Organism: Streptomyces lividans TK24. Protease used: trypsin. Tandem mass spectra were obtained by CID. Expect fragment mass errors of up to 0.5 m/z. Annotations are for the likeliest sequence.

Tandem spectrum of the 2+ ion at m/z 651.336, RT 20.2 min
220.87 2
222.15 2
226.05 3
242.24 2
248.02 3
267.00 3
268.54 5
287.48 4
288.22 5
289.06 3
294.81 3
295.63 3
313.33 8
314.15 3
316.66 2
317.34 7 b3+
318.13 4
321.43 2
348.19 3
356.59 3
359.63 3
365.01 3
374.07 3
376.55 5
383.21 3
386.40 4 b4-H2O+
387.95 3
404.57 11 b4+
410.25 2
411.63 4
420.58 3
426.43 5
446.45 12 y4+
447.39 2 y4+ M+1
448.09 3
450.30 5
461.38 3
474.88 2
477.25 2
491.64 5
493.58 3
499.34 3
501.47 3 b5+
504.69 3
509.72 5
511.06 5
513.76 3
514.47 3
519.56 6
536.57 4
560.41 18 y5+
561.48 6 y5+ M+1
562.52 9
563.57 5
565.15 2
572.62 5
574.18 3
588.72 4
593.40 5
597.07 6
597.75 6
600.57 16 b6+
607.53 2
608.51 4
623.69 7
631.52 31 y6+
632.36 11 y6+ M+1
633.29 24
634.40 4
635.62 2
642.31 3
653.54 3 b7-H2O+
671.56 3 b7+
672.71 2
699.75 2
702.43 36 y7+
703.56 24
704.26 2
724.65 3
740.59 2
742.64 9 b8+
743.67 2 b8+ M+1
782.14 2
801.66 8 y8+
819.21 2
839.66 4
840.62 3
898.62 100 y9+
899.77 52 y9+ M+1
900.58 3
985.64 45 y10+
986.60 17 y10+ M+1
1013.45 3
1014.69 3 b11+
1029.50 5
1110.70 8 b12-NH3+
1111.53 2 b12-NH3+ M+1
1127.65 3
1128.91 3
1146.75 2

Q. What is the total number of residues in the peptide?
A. 13 residues.

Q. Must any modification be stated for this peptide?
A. Yep: carbamidomethylation on C3.

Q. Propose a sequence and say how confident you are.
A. VGC(cam)SPVAANSALR [99%]

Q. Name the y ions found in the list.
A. y4, y5, y6, y7, y8, y9 and y10.

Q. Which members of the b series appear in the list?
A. b3, b4, b5, b6, b7, b8 and b11.

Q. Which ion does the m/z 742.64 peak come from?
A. It is b8+ at m/z 742.64: the first 8 residues (VGCSPVAA), charge 1+.